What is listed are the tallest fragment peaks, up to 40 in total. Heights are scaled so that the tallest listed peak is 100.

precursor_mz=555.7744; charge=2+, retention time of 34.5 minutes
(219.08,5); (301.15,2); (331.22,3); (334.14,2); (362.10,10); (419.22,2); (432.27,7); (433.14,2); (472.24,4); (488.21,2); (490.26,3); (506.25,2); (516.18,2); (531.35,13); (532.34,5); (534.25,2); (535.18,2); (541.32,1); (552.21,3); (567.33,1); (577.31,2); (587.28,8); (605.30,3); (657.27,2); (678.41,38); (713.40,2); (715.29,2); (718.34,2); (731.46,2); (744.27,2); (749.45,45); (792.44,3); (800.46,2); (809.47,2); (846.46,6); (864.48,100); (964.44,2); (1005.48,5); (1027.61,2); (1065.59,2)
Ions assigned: y(4) (432.27) | y(5) (531.35) | y(6) (678.41) | y(7) (749.45) | y(8) (864.48) | b(3) (362.10) | b(4) (433.14) | b(9) (964.44) | y(8)-H2O (846.46) | a(2) (219.08) | int. DAF (334.14)
Top candidate: DMDAFVTALK
Assignment confidence: very high, 99%
PTMs: none
Monoisotopic mass: 1109.5427 Da
Mass error: -7.6 ppm
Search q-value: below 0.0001
Source protein: Sorting nexin-4 (PDIGIT_LOCUS2229, A0A9W4U3E3)
Protein positions: 264-273
Precursor neutral mass: 1109.534 Da
Order taken from the database: D1-M2, T7-L9

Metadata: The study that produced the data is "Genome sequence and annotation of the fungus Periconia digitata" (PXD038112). Sample source (organism): Periconia digitata. The sample: strain: Y3 (CNCM I-4278); material: mycelium. Peptides were generated by digestion with trypsin. Instrument = timsTOF Pro.